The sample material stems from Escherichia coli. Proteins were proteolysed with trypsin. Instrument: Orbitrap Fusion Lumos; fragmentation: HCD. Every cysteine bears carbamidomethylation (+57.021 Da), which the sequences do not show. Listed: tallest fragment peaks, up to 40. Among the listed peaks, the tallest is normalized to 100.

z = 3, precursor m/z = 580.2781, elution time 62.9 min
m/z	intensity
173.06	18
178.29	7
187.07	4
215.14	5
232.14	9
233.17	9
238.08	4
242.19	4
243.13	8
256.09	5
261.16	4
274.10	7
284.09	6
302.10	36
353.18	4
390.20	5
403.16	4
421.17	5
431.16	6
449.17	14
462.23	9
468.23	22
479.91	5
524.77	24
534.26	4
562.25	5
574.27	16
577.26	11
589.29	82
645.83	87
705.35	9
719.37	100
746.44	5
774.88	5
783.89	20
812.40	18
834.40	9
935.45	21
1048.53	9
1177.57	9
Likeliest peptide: N(+0.98)GEFIEITEKDTEGR
Confidence: firm, 99%
Mods: deamidation on N1; Molecular formula: C73H115N19O30; Calculated mass: 1737.8057 Da; Intensity explained: 96%; Protein match: Alkyl hydroperoxide reductase C (ahpC, P0AE10); Position in protein: 18-32
Annotated peaks:
173.06: b2+
187.07: internal-GE
215.14: internal-IT
232.14: y2+
233.17: internal-FI-CO
243.13: internal-IE
261.16: internal-FI
274.10: a3+
284.09: b3-H2O+
302.10: b3+
353.18: y6++
390.20: internal-EFI
421.17: a4+
431.16: b4-H2O+
449.17: b4+
462.23: y4+
468.23: y8++
479.91: y12+++
524.77: y9++
534.26: a5+
562.25: b5+
574.27: precursor-H2O+++
577.26: y5+
589.29: y10++
645.83: y11++
705.35: y6+
719.37: y12++
774.88: y13-H2O++
783.89: y13++
812.40: y14++
834.40: y7+
935.45: y8+
1048.53: y9+
1177.57: y10+